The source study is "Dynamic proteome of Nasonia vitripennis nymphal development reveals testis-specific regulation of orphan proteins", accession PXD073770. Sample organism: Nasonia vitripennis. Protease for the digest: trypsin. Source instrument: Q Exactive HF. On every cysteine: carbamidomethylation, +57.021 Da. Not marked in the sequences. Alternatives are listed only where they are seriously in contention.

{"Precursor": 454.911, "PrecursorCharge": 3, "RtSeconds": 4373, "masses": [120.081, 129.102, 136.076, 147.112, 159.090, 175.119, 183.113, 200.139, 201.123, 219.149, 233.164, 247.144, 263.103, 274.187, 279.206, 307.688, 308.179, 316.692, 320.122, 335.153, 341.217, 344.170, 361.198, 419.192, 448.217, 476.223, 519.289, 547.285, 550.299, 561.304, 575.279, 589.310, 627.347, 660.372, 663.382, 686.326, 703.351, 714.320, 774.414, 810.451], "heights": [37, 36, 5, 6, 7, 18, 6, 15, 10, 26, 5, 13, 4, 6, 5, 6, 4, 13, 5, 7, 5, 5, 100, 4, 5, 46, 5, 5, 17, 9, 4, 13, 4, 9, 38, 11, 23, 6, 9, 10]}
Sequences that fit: {"IKFDGVNIDWR": 0.99}
PTMs: none
Chemical formula: C63H95N17O17
Calculated mass: 1361.7092 Da
Explained intensity: 55%
Protein match: GH18 domain-containing protein (100117036, A0A7M7G3R0)
Species: Nasonia vitripennis
Neutral mass: 1361.711 Da
Peak assignments: 120.081 immonium F | 159.090 immonium W | 175.119 y1 | 263.103 int. FD | 320.122 int. FDG | 344.170 y2-17 | 361.198 y2 | 419.192 int. FDGV | 448.217 int. KFDG | 476.223 y3 | 561.304 b5 | 589.310 y4 | 660.372 b6 | 686.326 y5-17 | 703.351 y5 | 774.414 b7